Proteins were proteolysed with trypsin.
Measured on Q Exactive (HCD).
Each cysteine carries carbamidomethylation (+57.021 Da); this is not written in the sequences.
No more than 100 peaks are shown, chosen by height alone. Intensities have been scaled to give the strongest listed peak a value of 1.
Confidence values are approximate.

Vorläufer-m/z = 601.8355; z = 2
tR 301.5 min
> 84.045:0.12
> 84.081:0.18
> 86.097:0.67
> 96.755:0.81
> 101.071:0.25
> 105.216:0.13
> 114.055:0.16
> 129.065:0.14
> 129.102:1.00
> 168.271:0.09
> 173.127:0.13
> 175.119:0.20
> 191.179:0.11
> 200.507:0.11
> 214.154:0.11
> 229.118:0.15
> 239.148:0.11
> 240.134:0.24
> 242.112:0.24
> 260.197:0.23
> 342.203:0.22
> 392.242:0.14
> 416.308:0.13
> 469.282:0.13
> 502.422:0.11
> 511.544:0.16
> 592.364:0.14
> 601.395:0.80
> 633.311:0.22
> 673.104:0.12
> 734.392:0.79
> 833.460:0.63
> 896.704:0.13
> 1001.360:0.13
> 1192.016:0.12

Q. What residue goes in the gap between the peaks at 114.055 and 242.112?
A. For a gap of 128.057, the match is glutamine (Q), with residue mass 128.059.

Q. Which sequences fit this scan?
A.
1. (ac)-AQKVVQFGQR | confident, 99%

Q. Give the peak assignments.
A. 734.39 -> y6, 833.46 -> y7, 101.07 -> Q immonium, 242.11 -> b2, 175.12 -> y1, 84.08 -> K-NH3 immonium, 114.06 -> b1, 469.28 -> b4, 84.05 -> Q-NH3 immonium

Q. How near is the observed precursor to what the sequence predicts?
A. Calculation gives m/z 601.8357, hence an error of -0.3 ppm.

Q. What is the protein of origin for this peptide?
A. ATP synthase subunit (TRIADDRAFT_51313, B3RIG8, Trichoplax adhaerens), residues 2 to 11.

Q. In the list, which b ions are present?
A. b1, b2 and b4.

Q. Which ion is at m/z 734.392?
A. m/z 734.392 is y6: the last 6 residues (VQFGQR), charge 1+.